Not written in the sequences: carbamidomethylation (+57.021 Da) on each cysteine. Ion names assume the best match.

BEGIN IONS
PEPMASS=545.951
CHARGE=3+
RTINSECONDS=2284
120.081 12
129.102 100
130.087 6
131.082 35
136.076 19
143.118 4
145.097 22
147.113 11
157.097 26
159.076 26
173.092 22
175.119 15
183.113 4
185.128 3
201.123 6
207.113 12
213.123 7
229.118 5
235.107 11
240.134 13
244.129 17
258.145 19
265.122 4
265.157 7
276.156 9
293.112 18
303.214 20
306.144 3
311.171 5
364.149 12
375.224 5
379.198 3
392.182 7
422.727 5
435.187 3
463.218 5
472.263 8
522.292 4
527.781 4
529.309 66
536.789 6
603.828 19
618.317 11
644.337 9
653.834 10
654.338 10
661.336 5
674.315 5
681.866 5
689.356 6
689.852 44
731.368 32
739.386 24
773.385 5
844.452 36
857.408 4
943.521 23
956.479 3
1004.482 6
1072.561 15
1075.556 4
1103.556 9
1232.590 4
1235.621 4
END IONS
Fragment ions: 147.11 = y1 | 276.16 = y2 | 375.22 = y3 | 522.29 = y4 | 603.83 = y11++ | 661.34 = y12++ | 689.85 = y13++ | 739.39 = y14++ | 159.08 = b2 | 258.15 = b3 | 129.10 = y1-H2O | 130.09 = y1-NH3 | 240.13 = b3-H2O | 463.22 = b10-NH3++ | 131.08 = a2 | 120.08 = imm(F)
Interpretation: SAVGDGREGITAFVEK, near certain
Molecular formula: C70H114N20O25
Monoisotopic mass: 1634.8264 Da
Cleavages seen: 8 of 15
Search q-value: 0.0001
Protein match: Acyl-CoA hydratase (FRAAL0396, Q0RTM7)
Location: 240-255
Species: Frankia alni
Precursor neutral mass: 1634.831 Da
Apparently also in the isolation window: GVTAAYEVLSDPEKR/3 at m/z 545.62, with 157.10 = b2 | 175.12 = y1 | 303.21 = y2 | 529.31 = y4 | 644.34 = y5 | 731.37 = y6 | 844.45 = y7 | 943.52 = y8 | 1072.56 = y9 | 1235.62 = y10

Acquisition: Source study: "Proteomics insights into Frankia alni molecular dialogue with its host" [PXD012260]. Sample species: Frankia alni ACN14a. Conditions of this sample: strain: ACN14a. Digestion protease: trypsin. MS used: Q Exactive.